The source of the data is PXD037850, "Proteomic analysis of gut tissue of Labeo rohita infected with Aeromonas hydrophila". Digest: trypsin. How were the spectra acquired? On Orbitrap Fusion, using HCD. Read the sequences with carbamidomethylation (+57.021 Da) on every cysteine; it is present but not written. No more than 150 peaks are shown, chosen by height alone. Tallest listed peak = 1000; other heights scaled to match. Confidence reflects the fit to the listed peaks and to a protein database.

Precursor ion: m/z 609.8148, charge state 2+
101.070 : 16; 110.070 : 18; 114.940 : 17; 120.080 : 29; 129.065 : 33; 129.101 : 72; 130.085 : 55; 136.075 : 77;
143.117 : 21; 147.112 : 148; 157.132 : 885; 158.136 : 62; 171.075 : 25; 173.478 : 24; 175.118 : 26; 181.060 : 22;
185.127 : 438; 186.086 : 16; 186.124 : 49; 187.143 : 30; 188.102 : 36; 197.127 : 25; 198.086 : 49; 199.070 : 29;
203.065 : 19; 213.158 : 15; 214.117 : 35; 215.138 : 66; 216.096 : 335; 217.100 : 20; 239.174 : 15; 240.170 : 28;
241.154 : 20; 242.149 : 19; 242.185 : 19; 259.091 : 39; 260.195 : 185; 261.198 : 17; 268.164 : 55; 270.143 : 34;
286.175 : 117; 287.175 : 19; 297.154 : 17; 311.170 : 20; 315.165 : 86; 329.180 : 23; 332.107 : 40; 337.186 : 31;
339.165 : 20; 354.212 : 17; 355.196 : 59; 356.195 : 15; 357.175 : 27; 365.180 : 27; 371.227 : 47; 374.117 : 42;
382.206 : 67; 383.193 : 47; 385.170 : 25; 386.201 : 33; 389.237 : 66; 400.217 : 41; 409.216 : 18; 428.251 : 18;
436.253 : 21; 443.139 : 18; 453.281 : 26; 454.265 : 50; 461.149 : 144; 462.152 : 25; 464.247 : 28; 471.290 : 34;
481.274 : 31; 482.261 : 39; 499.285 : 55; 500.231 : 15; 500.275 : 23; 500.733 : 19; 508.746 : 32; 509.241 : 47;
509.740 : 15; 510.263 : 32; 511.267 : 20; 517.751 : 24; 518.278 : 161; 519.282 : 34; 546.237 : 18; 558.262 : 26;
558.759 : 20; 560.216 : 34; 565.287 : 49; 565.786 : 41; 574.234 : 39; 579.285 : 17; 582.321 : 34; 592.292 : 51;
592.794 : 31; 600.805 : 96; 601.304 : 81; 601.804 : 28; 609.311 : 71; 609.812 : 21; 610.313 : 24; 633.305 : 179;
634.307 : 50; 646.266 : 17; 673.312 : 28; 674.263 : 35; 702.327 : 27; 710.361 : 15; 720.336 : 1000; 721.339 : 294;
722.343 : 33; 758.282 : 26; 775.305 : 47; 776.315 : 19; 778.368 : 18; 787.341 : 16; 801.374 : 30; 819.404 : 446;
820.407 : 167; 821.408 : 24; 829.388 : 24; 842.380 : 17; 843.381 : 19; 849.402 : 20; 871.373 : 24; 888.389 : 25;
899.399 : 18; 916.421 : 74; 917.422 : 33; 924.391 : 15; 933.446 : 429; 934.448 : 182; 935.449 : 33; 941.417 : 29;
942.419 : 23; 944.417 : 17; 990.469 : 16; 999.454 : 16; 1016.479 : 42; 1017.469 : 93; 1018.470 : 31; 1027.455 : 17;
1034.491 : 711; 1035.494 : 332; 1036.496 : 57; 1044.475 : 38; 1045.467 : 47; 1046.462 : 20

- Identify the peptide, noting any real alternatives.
  ALTNVSDEEIK
Estimated confidence: 0.99

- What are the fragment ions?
  129.101 = y_1-H2O; 130.085 = y_1-NH3; 147.112 = y_1; 157.132 = a_2; 158.136 = a_2 M+1; 185.127 = b_2; 186.124 = internal-NV-CO; 187.143 = internal-LT-CO; 188.102 = internal-TN-CO; 197.127 = internal-LT-H2O; 198.086 = internal-TN-H2O; 203.065 = internal-SD; 214.117 = internal-NV; 215.138 = internal-LT; 216.096 = internal-TN; 217.100 = internal-TN M+1; 242.185 = y_2-H2O; 259.091 = internal-EE; 260.195 = y_2; 261.198 = y_2 M+1; 268.164 = b_3-H2O; 286.175 = b_3; 287.175 = b_3 M+1; 297.154 = internal-TNV-H2O; 311.170 = internal-LTN-H2O; 315.165 = internal-TNV; 329.180 = internal-LTN; 332.107 = internal-SDE; 371.227 = y_3-H2O; 374.117 = internal-DEE; 382.206 = b_4-H2O; 383.193 = b_4-NH3; 389.237 = y_3; 400.217 = b_4; 461.149 = internal-SDEE; 462.152 = internal-SDEE M+1; 471.290 = a_5; 481.274 = b_5-H2O; 482.261 = b_5-NH3; 499.285 = b_5; 508.746 = y_9-H2O(2+); 509.241 = y_9-NH3(2+); 509.740 = y_9-NH3(2+) M+1; 517.751 = y_9(2+); 518.278 = y_4; 519.282 = y_4 M+1; 565.287 = y_10-H2O(2+); 565.786 = y_10-H2O(2+) M+1; 600.805 = parent-H2O(2+); 601.304 = parent-H2O(2+) M+1; 601.804 = parent-H2O(2+) M+2; 609.812 = parent(2+); 610.313 = parent(2+) M+1; 633.305 = y_5; 634.307 = y_5 M+1; 702.327 = y_6-H2O; 720.336 = y_6; 721.339 = y_6 M+1; 722.343 = y_6 M+2; 819.404 = y_7; 820.407 = y_7 M+1; 821.408 = y_7 M+2; 916.421 = y_8-NH3; 917.422 = y_8-NH3 M+1; 933.446 = y_8; 934.448 = y_8 M+1; 935.449 = y_8 M+2; 941.417 = b_9-H2O; 942.419 = b_9-H2O M+1; 1016.479 = y_9-H2O; 1017.469 = y_9-NH3; 1018.470 = y_9-NH3 M+1; 1034.491 = y_9; 1035.494 = y_9 M+1; 1036.496 = y_9 M+2

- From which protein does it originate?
  Uridylate-specific endoribonuclease (ROHU_011728, A0A498L5V8), residues 74 to 84.